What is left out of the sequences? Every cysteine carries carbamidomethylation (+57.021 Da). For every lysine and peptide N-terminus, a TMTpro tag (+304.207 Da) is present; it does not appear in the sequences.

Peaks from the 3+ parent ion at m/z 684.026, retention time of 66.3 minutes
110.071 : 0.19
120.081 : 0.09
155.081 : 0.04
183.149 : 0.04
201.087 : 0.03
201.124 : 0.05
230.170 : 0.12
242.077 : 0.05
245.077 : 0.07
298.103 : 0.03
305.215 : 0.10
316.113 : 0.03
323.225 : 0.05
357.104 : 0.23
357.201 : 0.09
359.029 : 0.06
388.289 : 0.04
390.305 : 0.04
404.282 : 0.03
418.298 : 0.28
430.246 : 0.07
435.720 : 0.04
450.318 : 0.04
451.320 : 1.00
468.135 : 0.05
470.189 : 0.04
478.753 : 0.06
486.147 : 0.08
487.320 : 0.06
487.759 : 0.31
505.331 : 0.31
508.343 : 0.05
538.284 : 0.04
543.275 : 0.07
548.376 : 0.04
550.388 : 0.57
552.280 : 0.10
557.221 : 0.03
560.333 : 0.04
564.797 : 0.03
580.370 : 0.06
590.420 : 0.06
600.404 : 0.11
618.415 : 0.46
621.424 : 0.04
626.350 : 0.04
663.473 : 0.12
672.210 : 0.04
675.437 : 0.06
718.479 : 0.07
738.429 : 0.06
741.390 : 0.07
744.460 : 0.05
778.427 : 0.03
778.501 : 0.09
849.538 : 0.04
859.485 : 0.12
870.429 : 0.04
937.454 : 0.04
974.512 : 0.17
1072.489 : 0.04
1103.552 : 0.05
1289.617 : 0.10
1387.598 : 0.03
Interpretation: LSLGS[Phospho]DDEADLVK [99%]
Modifications: phosphorylation on S5
Chemical formula: C73[13C]14H147N16[15N]4O33P
Neutral mass: 2049.056 Da
Stretches of unproven order: S5-D7
Identified fragments: 201.09 = internal-EA | 201.12 = internal-SL | 245.08 = internal-DE | 298.10 = internal-DEA-H2O | 305.22 = tag ion | 316.11 = internal-DEA | 390.31 = a1 | 418.30 = b1 | 451.32 = y1 | 487.32 = b2-H2O | 505.33 = b2 | 550.39 = y2 | 590.42 = a3 | 600.40 = b3-H2O | 618.42 = b3 | 663.47 = y3 | 675.44 = b4 | 744.46 = b5-H3PO4 | 778.50 = y4 | 849.54 = y5 | 859.49 = b6-H3PO4 | 974.51 = b7-H3PO4 | 1072.49 = b7 | 1103.55 = b8-H3PO4 | 1289.62 = b10-H3PO4 | 1387.60 = b10

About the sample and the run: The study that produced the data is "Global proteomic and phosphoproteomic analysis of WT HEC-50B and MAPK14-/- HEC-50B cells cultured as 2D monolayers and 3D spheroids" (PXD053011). Source species: Homo sapiens. Recorded for this sample: strain: HEC-50B; material: cells; time: 12 days culture; extract: phosphopeptides (Fe-NTA enrichment); mixed conditions: wild type and MAPK14 knockout, 2D monolayer and 3D spheroid; fraction: 3. Digestion: trypsin. Instrument: Orbitrap Exploris 480 (fragmentation by HCD).